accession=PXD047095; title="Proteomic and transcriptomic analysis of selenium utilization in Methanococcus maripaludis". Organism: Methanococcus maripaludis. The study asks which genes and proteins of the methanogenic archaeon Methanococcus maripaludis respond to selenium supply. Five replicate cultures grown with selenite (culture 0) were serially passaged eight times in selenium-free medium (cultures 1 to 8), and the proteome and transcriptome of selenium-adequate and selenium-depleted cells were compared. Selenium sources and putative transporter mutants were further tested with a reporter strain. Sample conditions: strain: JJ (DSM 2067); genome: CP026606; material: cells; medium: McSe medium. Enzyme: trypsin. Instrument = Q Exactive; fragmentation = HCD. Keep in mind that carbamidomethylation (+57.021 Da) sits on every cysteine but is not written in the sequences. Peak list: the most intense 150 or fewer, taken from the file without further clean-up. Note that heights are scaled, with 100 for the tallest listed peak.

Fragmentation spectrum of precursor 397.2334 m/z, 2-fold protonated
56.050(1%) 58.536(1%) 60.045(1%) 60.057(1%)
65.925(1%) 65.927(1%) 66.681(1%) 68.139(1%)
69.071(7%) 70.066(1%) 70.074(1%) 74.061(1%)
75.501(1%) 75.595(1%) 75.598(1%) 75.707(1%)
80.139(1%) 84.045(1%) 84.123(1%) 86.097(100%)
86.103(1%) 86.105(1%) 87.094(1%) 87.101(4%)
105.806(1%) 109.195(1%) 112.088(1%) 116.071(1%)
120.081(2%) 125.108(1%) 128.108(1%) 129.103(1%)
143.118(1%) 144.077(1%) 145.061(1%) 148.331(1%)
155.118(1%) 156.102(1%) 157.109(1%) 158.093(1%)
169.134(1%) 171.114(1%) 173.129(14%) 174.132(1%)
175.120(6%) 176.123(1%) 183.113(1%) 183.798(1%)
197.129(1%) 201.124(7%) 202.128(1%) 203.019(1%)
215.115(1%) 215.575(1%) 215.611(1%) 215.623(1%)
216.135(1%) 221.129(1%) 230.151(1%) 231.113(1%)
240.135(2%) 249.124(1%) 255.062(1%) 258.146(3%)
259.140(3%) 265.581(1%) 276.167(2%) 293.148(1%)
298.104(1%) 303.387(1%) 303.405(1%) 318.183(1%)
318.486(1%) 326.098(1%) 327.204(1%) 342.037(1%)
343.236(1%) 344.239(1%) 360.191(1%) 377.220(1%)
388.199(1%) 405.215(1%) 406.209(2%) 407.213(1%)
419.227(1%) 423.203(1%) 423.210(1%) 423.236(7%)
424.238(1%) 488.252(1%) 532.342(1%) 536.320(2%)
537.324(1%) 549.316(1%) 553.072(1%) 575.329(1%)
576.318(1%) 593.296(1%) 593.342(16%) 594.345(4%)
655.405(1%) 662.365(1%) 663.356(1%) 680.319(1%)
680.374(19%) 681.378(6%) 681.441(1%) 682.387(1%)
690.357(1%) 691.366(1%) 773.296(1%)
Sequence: ISGLFTR, almost certain
Modifications: none
Molecular formula: C36H60N10O10
Intensity explained: 87%
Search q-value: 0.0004
Observed mass: 792.452 Da
Order not shown by the fragments: none
What each peak is:
- immonium S, 60.045
- immonium T, 74.061
- immonium L/I, 86.097
- immonium R-NH3, 112.088
- immonium F, 120.081
- internal-GL-CO, 143.118
- internal-SG, 145.061
- y1-H2O, 157.109
- y1-NH3, 158.093
- internal-GL, 171.114
- a2, 173.129
- a2 isotope, 174.132
- y1, 175.120
- y1 isotope, 176.123
- b2-H2O, 183.113
- b2, 201.124
- b2 isotope, 202.128
- internal-FT-CO, 221.129
- a3, 230.151
- internal-FT-H2O, 231.113
- b3-H2O, 240.135
- internal-FT, 249.124
- b3, 258.146
- y2-NH3, 259.140
- y2, 276.167
- internal-GLF, 318.183
- internal-SGLF, 405.215
- y3-NH3, 406.209
- y3-NH3 isotope, 407.213
- internal-GLFT, 419.227
- y3, 423.236
- y3 isotope, 424.238
- y4, 536.320
- y4 isotope, 537.324
- y5-H2O, 575.329
- y5-NH3, 576.318
- y5, 593.342
- y5 isotope, 594.345
- y6-H2O, 662.365
- y6, 680.374
- y6 isotope, 681.378